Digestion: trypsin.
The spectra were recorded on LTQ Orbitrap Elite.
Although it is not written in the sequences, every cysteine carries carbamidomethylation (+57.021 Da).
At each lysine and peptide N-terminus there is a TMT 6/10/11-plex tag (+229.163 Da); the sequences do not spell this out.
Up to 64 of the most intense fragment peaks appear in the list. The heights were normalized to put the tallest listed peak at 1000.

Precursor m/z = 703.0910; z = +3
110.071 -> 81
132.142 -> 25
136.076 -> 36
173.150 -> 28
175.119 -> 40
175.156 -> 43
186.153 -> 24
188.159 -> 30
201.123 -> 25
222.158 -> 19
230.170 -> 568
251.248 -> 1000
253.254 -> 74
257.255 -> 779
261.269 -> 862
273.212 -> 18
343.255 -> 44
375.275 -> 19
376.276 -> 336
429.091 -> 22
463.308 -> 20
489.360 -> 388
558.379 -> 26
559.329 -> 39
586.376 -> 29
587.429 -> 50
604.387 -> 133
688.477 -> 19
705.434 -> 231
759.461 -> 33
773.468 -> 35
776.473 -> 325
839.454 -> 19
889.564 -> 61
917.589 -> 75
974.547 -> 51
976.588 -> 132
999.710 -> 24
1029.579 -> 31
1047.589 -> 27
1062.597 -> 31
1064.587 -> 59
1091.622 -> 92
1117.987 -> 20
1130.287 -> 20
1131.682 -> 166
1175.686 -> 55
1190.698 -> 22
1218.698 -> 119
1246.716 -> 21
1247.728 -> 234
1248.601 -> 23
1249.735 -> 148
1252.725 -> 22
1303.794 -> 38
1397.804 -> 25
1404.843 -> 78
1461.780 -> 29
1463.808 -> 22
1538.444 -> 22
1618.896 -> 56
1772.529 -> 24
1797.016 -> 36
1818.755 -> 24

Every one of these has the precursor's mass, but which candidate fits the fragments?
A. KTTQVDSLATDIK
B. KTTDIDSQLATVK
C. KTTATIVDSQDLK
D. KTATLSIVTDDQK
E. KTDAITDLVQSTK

Choose A, KTTQVDSLATDIK. Matching the b and y ions to the spectrum gives 13 for A, 3 for B, 7 for C, 5 for D and 3 for E.

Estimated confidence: 99%
Fragment ions: tag ion 230.170, y1 376.276, y2 489.360, y3-H2O 586.376, b1 587.429, y3 604.387, b2 688.477, y4 705.434, y5 776.473, y6 889.564, b4 917.589, y7 976.588, y8 1091.622, b6 1131.682, b11 1618.896